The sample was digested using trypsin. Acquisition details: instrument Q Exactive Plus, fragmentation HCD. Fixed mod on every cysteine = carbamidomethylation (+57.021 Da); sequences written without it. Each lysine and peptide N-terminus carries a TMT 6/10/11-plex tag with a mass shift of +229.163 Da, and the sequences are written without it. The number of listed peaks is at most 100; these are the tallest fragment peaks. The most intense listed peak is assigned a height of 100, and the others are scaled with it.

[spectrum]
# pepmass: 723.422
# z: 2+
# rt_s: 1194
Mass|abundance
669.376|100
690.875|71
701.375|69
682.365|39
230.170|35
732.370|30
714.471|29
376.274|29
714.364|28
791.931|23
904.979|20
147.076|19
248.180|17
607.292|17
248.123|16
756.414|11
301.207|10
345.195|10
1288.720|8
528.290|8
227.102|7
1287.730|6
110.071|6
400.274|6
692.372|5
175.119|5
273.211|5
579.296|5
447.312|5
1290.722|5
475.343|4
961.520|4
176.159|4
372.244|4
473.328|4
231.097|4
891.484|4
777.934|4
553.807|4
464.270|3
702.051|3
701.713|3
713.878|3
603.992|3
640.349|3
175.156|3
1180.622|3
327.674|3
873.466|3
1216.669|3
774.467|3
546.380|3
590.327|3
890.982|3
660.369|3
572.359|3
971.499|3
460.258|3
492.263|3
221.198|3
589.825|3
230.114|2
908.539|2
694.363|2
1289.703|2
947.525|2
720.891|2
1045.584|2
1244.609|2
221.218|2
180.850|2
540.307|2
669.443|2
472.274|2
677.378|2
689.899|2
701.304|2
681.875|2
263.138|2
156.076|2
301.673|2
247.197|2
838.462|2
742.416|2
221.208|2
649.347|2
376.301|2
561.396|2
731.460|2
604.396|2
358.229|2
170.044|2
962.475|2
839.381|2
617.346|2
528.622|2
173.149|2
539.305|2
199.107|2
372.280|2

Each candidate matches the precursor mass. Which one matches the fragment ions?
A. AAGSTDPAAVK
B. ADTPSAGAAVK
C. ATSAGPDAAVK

AAGSTDPAAVK, listed as A.

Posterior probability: 99%
What each peak is: intact tag = 230.170 | a1 = 273.211 | b1 = 301.207 | b2 = 372.244 | y1 = 376.274 | y2 = 475.343 | y3 = 546.380 | b5 = 617.346 | b6-18 = 714.364 | y5 = 714.471 | b6 = 732.370 | b9 = 971.499